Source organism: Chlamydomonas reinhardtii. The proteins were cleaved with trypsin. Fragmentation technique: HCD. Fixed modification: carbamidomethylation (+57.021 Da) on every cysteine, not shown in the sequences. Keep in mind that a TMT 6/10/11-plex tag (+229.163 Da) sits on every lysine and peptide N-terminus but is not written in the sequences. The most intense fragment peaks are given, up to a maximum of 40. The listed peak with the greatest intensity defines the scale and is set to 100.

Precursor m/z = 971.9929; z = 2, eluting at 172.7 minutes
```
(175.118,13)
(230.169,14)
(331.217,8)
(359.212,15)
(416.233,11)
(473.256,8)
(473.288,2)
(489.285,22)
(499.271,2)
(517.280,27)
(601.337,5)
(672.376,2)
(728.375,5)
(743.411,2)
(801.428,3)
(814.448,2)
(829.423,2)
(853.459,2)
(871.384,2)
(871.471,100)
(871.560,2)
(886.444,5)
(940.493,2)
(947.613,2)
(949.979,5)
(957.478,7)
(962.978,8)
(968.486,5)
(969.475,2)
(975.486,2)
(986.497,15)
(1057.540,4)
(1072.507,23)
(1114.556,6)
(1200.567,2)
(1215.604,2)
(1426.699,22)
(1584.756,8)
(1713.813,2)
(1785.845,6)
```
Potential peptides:
1) EGTPNTGADGAAAGGGALAR (confidence 99%)
Modified residues: only the fixed ones
Chemical formula: C76[13C]4H132N25[15N]O30
Calculated mass: 1941.9707 Da
Bond coverage: 13 of 19
Protein match: Uncharacterized protein (CHLRE_03g161550v5, A8IFZ1)
Position in protein: 762-781
Precursor neutral mass: 1941.971 Da
Stretches of unproven order: P4-N5, G14-A19
Fragment assignments: y11 = 871.471, b3 = 517.280, b9 = 1072.507, y17 = 1426.699, a3 = 489.285, y12 = 986.497, b1 = 359.212, whole tag = 230.169, y1 = 175.118, b2 = 416.233, precursor-H2O 2+ = 962.978, a1 = 331.217, b8 = 957.478, y14 = 1114.556, y7 = 601.337, b5 = 728.375, b7 = 886.444, y12-H2O = 968.486, y13 = 1057.540, a6 = 801.428, y15 = 1215.604, b3-H2O = 499.271, b6 = 829.423, b11 = 1200.567, y9 = 743.411, y8 = 672.376, y12-NH3 = 969.475, y10 = 814.448